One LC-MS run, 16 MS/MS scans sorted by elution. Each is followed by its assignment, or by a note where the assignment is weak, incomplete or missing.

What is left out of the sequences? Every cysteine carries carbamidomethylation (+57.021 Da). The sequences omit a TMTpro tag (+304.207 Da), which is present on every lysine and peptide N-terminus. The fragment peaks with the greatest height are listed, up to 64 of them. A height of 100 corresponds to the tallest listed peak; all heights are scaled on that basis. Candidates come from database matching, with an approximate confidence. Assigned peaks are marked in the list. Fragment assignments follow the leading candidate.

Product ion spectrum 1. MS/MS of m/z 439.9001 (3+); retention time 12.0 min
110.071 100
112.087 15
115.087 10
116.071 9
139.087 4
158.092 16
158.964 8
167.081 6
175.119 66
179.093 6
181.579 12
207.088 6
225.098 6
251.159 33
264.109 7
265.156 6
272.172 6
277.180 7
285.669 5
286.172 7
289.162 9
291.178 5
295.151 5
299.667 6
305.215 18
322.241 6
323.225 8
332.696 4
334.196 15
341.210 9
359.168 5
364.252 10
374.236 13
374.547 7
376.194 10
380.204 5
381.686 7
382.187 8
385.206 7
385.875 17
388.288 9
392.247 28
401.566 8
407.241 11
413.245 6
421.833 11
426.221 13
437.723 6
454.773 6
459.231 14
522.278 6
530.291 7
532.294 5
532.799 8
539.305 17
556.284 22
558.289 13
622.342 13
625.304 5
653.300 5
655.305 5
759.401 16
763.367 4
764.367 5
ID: unassigned

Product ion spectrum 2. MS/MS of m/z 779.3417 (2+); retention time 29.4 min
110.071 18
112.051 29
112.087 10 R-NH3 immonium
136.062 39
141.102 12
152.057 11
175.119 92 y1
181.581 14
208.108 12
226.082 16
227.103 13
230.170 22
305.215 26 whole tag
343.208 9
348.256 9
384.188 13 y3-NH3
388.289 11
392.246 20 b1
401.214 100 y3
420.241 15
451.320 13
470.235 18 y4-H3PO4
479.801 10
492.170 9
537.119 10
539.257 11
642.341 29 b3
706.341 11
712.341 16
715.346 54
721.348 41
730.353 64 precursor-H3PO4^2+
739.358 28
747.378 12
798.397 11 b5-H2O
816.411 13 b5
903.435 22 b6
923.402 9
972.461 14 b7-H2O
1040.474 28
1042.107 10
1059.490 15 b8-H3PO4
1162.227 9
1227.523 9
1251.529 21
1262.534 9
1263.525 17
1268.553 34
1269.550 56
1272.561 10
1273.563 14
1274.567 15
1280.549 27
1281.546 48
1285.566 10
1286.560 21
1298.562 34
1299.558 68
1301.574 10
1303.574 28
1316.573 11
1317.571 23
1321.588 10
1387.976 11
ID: SYSSSSSS[+79.9663]PER
Reliability: strong
Next best: SYSSSSS[+79.9663]SPER - very weak
These differ only in where the modification sits.

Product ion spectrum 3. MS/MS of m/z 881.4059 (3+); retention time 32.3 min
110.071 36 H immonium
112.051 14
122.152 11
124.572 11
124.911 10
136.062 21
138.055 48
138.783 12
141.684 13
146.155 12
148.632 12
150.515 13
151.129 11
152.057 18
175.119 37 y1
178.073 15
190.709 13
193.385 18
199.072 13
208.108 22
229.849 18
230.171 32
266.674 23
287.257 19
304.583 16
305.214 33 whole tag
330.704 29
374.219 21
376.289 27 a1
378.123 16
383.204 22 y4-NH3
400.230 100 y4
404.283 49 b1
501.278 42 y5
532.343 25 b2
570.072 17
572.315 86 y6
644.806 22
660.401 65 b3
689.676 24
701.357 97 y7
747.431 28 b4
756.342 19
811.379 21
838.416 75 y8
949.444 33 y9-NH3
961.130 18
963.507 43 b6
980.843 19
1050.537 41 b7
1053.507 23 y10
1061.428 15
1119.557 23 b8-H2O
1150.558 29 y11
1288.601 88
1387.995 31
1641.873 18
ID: VQQSSESSTSS[+79.9663]PSQHEATPGAR
Reliability: moderate
Next best: VQQSSESSTS[+79.9663]SPSQHEATPGAR - very weak; VQQSSESST[+79.9663]SSPSQHEATPGAR - very weak; VQQSSESS[+79.9663]TSSPSQHEATPGAR - very weak
These differ only in where the modification sits.

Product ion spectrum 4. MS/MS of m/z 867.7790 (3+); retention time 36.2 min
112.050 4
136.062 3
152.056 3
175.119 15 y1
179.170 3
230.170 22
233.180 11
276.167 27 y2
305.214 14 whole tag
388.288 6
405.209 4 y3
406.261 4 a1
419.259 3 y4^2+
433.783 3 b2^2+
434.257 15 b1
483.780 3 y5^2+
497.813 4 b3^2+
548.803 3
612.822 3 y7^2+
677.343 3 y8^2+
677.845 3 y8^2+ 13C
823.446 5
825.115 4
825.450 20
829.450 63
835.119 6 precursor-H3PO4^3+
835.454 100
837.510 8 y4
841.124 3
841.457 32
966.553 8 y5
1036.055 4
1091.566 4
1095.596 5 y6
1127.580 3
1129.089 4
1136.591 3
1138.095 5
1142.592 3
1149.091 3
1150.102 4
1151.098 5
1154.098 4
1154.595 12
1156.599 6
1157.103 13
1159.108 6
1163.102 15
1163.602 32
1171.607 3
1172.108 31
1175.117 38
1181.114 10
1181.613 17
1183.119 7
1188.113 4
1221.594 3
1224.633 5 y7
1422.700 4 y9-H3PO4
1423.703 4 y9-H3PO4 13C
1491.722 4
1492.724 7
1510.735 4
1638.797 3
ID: EKQSS[+79.9663]EEEEKETR
Reliability: moderate
Next best: EKQS[+79.9663]SEEEEKETR - very weak
These differ only in where the modification sits.

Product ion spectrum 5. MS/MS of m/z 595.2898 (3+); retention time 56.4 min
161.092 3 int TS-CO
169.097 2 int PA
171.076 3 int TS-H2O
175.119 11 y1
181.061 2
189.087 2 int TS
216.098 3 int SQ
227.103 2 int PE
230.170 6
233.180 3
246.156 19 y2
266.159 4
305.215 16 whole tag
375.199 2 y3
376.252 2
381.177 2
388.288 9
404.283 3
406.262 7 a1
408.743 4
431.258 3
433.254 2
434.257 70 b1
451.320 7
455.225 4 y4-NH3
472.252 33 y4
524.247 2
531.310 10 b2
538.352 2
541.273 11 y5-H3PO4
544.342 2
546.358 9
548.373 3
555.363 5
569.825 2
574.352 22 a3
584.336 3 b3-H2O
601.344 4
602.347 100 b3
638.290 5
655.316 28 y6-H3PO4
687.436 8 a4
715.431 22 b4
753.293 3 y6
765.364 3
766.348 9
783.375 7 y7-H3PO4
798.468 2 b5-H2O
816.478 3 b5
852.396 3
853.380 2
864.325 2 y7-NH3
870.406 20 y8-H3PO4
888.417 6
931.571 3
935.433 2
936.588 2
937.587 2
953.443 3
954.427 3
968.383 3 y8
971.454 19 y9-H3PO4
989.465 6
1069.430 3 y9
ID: EPAITSQNS[+79.9663]PEAR
Reliability: very strong
Next best: n/a

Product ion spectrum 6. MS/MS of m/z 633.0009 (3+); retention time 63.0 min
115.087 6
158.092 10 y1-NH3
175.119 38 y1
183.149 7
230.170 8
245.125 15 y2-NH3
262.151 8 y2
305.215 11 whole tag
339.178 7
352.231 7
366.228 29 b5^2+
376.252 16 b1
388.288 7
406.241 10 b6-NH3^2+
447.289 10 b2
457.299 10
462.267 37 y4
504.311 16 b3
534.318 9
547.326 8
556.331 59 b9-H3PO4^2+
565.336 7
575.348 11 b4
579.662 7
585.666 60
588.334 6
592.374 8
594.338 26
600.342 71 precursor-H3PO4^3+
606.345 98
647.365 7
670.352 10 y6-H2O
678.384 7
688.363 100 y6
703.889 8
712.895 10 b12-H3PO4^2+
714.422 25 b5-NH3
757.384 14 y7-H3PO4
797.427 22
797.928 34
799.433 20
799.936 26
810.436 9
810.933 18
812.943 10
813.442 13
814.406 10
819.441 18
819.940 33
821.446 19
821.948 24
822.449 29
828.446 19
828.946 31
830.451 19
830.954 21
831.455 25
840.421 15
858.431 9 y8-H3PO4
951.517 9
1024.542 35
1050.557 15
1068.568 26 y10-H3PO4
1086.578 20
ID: AAGARPLTS[+79.9663]PESLSR
Reliability: very strong
Next best: n/a

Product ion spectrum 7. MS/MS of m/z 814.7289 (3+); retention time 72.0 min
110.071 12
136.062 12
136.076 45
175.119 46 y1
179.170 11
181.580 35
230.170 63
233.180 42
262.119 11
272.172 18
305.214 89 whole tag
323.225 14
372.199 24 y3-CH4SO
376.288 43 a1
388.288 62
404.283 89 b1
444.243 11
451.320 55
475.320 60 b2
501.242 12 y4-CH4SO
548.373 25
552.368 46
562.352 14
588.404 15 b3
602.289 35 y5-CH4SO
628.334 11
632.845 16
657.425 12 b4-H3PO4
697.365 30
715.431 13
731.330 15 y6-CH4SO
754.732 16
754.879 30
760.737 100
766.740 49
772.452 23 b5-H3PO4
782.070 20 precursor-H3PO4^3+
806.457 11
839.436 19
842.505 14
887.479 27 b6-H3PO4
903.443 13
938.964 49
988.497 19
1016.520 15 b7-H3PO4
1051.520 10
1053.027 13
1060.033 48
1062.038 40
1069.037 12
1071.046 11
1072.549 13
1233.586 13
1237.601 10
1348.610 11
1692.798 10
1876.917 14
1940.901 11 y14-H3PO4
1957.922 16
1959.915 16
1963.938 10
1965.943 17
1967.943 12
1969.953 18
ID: VALS[+79.9663]DDETKETENM[+15.9949]R
Reliability: very strong
Next best: n/a

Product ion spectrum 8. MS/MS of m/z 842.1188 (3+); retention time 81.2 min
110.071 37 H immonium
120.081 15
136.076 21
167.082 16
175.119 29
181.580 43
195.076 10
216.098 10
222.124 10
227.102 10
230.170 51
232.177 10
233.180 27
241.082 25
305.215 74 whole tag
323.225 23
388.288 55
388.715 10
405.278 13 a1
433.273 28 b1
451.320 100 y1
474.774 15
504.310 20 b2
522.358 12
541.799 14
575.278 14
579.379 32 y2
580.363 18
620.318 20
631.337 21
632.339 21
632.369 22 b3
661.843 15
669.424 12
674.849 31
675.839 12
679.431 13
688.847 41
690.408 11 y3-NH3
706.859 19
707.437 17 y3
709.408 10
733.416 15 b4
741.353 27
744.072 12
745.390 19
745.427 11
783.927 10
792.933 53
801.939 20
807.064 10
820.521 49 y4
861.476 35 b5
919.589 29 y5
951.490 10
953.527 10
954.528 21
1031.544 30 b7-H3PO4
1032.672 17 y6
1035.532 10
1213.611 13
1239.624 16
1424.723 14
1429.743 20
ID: QAQTQTS[+79.9663]PEHLVLQQK
Reliability: moderate
Next best: QAQTQT[+79.9663]SPEHLVLQQK - very weak
These differ only in where the modification sits.

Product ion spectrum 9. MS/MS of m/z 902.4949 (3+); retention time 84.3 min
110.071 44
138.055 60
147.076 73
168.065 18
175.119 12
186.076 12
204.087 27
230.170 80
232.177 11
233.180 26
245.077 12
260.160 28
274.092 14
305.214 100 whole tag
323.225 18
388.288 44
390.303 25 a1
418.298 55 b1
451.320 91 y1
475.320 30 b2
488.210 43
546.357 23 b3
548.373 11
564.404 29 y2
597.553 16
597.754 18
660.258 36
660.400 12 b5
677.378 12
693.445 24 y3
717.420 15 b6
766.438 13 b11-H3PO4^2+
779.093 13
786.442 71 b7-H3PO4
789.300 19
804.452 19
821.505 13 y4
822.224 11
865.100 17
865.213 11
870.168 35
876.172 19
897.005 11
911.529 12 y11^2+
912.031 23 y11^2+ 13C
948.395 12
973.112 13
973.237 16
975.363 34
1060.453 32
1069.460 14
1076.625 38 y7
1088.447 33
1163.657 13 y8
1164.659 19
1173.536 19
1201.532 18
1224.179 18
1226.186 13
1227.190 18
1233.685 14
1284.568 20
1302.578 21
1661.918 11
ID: LGAGGGS[+79.9663]PEKSPSAQELK
Reliability: strong
Next best: n/a

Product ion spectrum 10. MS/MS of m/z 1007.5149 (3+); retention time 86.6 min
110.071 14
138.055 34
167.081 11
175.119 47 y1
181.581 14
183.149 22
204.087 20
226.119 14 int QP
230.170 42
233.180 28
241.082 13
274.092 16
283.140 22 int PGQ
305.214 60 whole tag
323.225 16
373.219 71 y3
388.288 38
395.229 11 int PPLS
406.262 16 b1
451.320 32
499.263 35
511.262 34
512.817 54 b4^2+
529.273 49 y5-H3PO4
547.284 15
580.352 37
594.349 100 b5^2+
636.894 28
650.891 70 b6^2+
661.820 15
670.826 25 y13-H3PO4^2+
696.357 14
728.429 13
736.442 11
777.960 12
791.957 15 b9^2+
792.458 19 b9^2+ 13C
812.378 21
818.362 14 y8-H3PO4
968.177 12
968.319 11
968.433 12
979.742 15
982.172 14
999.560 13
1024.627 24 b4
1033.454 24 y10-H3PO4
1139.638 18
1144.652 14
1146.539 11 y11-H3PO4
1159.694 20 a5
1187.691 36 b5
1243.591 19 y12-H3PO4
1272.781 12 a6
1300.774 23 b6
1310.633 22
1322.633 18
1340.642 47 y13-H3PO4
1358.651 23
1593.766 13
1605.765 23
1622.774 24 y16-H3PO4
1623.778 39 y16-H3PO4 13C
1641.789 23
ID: TGKEYIPGQPPLSQSSDSS[+79.9663]PTR
Reliability: moderate
Next best: TGKEYIPGQPPLSQS[+79.9663]SDSSPTR - very weak; TGKEYIPGQPPLSQSS[+79.9663]DSSPTR - very weak; TGKEYIPGQPPLSQSSDS[+79.9663]SPTR - very weak
These differ only in where the modification sits.

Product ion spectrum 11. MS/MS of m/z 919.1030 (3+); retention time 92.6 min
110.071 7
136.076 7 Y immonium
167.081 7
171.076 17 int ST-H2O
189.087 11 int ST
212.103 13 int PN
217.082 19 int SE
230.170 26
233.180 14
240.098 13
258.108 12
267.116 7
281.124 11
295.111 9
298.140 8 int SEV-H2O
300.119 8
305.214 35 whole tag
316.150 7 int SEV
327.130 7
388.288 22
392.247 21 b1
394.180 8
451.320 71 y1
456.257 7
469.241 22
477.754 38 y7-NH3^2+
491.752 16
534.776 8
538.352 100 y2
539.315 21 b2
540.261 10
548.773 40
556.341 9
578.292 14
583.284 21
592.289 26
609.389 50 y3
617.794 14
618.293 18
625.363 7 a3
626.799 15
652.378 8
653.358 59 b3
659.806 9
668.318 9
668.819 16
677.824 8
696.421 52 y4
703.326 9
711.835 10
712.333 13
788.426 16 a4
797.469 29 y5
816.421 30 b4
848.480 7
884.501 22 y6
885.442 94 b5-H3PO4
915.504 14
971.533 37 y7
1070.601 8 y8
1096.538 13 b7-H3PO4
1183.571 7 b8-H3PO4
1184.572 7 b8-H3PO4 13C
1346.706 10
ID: SFNYS[+79.9663]PNSSTSEVSSTSASK
Reliability: very strong
Next best: n/a

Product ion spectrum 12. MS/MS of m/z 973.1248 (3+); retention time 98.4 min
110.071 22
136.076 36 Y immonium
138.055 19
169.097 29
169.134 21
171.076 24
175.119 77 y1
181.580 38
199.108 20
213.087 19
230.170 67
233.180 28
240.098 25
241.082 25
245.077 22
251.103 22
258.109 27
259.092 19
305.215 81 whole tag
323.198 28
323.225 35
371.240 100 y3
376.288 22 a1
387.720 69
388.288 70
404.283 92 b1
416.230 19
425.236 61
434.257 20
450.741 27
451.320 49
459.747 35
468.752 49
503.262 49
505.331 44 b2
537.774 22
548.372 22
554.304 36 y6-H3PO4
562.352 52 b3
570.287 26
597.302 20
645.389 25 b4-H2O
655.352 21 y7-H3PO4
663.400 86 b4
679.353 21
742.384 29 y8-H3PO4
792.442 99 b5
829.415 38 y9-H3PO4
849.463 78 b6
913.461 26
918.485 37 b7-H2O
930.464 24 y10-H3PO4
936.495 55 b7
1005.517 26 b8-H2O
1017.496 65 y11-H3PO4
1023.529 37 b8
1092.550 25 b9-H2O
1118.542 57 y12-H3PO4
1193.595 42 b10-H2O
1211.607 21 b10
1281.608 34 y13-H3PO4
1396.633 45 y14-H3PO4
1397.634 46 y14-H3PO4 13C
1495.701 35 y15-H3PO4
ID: VTGTEGSSSTLVDYTSTSSTGGS[+79.9663]PVR
Reliability: very strong
Next best: n/a

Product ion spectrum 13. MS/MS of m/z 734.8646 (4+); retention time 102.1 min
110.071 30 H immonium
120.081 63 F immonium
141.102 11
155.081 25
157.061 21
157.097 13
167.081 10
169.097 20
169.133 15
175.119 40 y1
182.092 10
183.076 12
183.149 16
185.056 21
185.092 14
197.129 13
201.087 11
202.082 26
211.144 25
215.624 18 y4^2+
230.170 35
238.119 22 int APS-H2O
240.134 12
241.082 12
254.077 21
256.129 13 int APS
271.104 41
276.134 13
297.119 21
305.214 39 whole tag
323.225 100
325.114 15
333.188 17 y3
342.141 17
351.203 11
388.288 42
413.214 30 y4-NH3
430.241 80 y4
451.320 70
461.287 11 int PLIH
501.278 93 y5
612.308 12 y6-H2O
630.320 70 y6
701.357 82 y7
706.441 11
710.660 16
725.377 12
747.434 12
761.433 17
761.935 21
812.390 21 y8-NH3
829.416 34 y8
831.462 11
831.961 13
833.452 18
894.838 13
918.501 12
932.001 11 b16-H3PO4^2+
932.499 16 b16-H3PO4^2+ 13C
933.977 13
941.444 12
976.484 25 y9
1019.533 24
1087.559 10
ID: SNS[+79.9663]APLIHGLSDTSPVFQAEAPSAR
Reliability: moderate
Next best: S[+79.9663]NSAPLIHGLSDTSPVFQAEAPSAR - very weak
These differ only in where the modification sits.

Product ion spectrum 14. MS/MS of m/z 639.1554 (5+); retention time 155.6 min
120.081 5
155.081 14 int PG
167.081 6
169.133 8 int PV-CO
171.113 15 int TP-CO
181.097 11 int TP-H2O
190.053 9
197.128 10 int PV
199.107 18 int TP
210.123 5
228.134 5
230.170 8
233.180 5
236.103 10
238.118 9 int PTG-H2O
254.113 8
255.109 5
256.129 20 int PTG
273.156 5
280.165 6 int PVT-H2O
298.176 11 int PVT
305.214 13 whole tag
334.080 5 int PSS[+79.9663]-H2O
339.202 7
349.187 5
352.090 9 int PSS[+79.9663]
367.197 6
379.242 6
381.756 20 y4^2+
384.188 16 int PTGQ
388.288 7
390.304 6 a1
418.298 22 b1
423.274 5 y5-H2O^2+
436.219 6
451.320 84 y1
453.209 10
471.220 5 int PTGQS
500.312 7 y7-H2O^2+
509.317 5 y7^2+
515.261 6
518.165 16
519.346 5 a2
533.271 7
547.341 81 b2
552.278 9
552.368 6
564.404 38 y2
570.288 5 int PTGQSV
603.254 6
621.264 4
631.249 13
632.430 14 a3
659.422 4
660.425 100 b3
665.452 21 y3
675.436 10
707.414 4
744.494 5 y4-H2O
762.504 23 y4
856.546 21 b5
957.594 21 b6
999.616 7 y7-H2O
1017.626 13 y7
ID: IEIPVTPTGQSVPSS[+79.9663]PSIPGTPTLK
Reliability: weak
Next best: IEIPVTPTGQS[+79.9663]VPSSPSIPGTPTLK - very weak; IEIPVTPTGQSVPSSPS[+79.9663]IPGTPTLK - very weak; IEIPVTPTGQSVPS[+79.9663]SPSIPGTPTLK - very weak
These differ only in where the modification sits.

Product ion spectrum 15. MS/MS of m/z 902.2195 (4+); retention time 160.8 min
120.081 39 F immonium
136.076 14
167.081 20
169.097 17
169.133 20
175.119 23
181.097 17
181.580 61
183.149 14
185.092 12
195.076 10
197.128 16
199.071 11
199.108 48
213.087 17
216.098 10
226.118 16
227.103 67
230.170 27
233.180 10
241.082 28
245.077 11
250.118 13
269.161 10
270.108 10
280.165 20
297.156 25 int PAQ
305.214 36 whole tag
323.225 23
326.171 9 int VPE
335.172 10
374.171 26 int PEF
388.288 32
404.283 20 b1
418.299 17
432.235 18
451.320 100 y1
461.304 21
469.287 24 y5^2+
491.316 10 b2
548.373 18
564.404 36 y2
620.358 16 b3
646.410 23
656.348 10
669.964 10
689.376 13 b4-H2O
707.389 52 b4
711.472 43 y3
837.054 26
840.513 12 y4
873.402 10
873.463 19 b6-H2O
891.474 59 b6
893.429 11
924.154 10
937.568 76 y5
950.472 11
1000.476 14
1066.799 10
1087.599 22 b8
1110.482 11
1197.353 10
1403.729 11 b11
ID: VSESPSPVTTNTPAQFASVS[+79.9663]PTVPEFLK
Reliability: very weak
Next best: VSESPSPVTTNT[+79.9663]PAQFASVSPTVPEFLK - very weak; VSESPSPVTTNTPAQFAS[+79.9663]VSPTVPEFLK - very weak
These differ only in where the modification sits.

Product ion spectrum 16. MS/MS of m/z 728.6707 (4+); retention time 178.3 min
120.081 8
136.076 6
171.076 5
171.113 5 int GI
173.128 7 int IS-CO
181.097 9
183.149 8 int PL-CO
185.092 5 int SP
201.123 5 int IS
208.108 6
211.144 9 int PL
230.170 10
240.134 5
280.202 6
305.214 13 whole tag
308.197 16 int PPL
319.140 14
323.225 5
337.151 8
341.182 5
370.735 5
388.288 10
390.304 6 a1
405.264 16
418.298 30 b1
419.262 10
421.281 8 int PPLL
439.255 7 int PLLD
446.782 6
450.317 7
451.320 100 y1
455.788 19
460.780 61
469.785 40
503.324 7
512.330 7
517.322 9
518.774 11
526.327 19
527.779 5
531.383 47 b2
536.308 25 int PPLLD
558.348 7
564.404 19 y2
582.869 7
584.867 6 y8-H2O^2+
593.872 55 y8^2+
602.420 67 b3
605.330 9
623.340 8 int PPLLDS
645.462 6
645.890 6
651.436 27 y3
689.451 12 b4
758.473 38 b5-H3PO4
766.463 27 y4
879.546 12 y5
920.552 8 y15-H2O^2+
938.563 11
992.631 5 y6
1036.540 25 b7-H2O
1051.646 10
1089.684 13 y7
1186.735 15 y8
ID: LIASS[+79.9663]PTLISGITSPPLLDSIK
Reliability: very strong
Next best: n/a

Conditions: The sample is from Homo sapiens. Organoids were sonicated and digested with trypsin on S-Traps, then labelled in five TMTpro 16-plexes with a pooled reference channel. Peptides were split for high-pH reverse-phase fractionation (8 fractions) and Fe-NTA phosphopeptide enrichment (5 fractions), then analysed on an Orbitrap Fusion Lumos. Experimental condition: material: cortical organoids. The digestion used trypsin. Data were collected with HCD fragmentation on Orbitrap Fusion Lumos.